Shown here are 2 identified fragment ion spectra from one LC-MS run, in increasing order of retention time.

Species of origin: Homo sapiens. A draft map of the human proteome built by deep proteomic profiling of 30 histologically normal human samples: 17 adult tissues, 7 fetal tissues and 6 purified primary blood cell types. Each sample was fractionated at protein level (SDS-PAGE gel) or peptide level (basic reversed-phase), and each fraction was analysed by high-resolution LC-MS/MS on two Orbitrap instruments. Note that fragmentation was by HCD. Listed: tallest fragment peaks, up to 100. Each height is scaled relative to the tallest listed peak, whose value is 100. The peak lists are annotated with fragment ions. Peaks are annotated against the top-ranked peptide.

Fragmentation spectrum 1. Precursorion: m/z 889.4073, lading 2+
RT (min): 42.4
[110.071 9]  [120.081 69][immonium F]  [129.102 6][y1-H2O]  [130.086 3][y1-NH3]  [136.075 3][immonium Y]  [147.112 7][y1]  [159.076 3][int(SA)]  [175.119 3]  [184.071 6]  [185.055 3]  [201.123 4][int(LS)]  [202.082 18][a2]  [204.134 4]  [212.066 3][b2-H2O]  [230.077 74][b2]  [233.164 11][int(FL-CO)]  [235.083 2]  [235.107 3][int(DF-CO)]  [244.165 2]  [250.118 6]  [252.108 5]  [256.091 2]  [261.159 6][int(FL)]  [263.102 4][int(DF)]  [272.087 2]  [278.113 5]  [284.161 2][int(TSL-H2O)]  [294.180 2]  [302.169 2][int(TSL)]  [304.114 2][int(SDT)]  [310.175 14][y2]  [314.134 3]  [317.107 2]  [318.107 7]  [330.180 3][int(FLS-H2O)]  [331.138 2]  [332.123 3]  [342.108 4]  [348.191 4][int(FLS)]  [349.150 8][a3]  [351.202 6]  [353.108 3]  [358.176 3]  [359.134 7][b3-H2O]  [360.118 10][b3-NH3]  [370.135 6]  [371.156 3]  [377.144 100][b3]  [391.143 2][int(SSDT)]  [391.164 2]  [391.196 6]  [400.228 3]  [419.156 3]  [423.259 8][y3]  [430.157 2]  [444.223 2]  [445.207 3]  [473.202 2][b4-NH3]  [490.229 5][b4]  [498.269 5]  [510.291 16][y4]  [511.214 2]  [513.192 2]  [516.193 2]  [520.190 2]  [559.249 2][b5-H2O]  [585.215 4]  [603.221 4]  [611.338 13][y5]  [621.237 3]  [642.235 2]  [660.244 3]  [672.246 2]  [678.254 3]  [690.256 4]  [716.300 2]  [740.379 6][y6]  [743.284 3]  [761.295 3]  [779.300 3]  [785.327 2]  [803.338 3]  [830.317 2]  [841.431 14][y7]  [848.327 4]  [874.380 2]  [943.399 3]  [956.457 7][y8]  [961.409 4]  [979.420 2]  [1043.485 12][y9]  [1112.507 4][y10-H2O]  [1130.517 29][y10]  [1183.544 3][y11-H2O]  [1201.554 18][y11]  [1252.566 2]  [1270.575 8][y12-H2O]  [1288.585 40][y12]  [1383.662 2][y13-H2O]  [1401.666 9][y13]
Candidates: {"NDFLSASSDTQ(deam)TSLYK": "high, 99%"}
Precursor error: -3.0 ppm
Organism: Homo sapiens
Neutral mass: 1776.800 Da
Order not fixed by the main ion series: N1-D2

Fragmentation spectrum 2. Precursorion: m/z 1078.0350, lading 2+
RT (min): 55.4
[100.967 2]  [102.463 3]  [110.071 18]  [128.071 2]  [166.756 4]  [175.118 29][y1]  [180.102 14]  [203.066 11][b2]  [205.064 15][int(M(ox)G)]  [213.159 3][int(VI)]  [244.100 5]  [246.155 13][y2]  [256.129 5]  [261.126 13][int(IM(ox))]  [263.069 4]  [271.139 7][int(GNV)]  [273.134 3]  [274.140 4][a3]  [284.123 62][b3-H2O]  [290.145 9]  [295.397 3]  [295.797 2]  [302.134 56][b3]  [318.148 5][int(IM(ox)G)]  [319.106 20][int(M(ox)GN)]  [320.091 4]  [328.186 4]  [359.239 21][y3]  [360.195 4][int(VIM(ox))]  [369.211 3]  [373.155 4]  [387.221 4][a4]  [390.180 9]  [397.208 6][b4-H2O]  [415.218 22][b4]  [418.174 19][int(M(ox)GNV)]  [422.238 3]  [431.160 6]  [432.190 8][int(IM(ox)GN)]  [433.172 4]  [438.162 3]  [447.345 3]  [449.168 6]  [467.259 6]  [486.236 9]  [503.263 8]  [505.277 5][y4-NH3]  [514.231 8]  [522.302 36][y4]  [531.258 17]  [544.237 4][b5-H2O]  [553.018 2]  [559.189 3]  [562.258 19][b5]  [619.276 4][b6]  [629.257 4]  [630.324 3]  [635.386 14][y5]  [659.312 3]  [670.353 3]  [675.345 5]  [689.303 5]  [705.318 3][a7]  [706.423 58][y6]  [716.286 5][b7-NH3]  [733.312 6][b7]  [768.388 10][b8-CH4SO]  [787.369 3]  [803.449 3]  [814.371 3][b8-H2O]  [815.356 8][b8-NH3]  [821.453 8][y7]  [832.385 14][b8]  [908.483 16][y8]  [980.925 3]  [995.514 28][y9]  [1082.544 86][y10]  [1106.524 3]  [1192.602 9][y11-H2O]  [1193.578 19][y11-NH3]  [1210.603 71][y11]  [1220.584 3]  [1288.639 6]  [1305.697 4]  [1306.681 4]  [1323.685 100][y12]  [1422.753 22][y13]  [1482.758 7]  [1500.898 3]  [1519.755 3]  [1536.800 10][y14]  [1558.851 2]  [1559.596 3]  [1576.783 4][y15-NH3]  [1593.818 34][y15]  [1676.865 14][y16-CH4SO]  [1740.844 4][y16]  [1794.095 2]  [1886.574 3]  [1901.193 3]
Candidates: {"DSVIM(ox)GNVLQSSSDAIYLAR": "high, 99%"}
Precursor error: -3.4 ppm
Organism: Homo sapiens
Neutral mass: 2154.055 Da
Order not fixed by the main ion series: D1-S2